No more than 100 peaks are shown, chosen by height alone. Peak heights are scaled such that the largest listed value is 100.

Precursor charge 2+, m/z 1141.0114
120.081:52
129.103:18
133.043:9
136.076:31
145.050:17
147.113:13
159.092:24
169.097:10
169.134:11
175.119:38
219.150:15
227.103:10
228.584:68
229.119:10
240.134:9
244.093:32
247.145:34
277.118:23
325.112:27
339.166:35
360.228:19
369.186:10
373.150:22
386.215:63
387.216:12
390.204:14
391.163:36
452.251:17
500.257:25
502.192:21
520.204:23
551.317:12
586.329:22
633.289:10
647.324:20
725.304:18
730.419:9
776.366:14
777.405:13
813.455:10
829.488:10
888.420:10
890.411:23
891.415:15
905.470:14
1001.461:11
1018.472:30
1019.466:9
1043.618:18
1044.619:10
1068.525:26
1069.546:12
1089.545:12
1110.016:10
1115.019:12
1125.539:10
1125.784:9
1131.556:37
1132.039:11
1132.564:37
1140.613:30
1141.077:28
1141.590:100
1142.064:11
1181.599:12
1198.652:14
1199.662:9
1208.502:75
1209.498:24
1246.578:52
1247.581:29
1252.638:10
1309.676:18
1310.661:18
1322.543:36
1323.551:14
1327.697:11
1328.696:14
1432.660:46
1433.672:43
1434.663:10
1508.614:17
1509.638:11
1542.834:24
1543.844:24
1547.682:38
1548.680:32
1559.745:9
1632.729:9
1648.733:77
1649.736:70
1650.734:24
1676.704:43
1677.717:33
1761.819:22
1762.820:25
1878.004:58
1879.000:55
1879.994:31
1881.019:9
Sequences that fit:
  ENFEITDWDLQNEFNPNR, probability 0.99
Mods: none | Calculated mass: 2280.0083 Da | Bonds covered: 15 of 17 | Protein match: Tuftelin-interacting protein 11 (TFIP11, Q9UBB9) | Location: 22-39 | Measured neutral mass: 2280.008 Da
Peak labels:
175.119: y1
386.215: y3
500.257: y4
647.324: y5
776.366: y6
890.411: y7
1018.472: y8
1131.556: y9
1246.578: y10
1432.660: y11
1547.682: y12
1648.733: y13
1761.819: y14
244.093: b2
391.163: b3
520.204: b4
633.289: b5
369.186: y3-NH3
373.150: b3-H2O
502.192: b4-H2O
390.204: int FEI
120.081: immonium F
159.092: immonium W
387.216: y3 M+1
891.415: y7 M+1
1132.564: y9 M+1
1247.581: y10 M+1
1433.672: y11 M+1
1434.663: y11 M+2
1548.680: y12 M+1
1649.736: y13 M+1
1650.734: y13 M+2
1762.820: y14 M+1

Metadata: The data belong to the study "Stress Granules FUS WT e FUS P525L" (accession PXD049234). The sample was obtained from Homo sapiens. Arsenite-induced stress granules enriched by mild lysis and differential centrifugation, immunoprecipitated via GFP-G3BP1 on magnetic beads; on-bead reduction, alkylation, digestion, desalting; LC-MS/MS on Orbitrap Exploris 480, positive ESI. Sample conditions: material: stress granule immunoprecipitate; genotype: FUS wild type; treatment: anti-GFP pull-down (GFP-G3BP1); stress: sodium arsenite 0.5 mM. enzyme=trypsin. Instrument: Orbitrap Exploris 480, HCD.